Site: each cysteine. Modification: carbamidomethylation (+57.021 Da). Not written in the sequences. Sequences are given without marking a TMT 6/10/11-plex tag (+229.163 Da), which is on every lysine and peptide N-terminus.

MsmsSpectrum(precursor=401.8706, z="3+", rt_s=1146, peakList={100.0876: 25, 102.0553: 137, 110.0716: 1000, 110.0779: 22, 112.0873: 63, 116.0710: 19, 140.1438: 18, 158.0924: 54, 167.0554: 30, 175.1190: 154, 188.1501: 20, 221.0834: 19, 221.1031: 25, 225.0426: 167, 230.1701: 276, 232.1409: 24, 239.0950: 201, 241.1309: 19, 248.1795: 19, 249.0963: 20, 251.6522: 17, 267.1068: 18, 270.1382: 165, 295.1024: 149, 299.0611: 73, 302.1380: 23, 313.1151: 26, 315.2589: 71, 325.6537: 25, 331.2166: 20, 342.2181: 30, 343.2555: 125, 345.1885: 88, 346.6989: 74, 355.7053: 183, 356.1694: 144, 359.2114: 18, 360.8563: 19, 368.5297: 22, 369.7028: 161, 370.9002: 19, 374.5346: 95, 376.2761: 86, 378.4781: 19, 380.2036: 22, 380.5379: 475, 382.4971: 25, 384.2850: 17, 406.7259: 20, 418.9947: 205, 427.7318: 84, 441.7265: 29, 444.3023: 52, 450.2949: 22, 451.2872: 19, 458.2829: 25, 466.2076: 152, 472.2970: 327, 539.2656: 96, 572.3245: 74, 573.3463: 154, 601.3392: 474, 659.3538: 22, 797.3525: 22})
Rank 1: IEEHGSM(ox)R 99%
Modified residues: oxidation on M7
Formula: C46[13C]4H83N14[15N]O17S
Calculated monoisotopic mass: 1202.5917 Da
Precursor error: -1.4 ppm
Backbone bonds with an ion: 6 of 7
Observed mass: 1202.590 Da
Peak identities:
y1	175.1190
y4	466.2076
y5^2+	302.1380
b1	343.2555
b2	472.2970
b3	601.3392
b4^2+	369.7028
b6^2+	441.7265
y1-17	158.0924
y3-64	345.1885
y5-64	539.2656
y5-64^2+	270.1382
y7-64	797.3525
a1	315.2589
a2	444.3023
a3	573.3463
precursor-64^3+	380.5379
internal-EH-18	249.0963
internal-EH	267.1068
imm. E	102.0553
imm. H	110.0716
imm. R-17	112.0873
whole tag	230.1701

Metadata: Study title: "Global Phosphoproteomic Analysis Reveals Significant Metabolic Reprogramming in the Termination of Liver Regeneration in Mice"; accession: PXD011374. The sample was prepared from Mus musculus. Experimental condition: material: liver; extract: phosphopeptides (IMAC enrichment). Peptides were produced with trypsin as the protease. Acquired on Q Exactive Plus with HCD.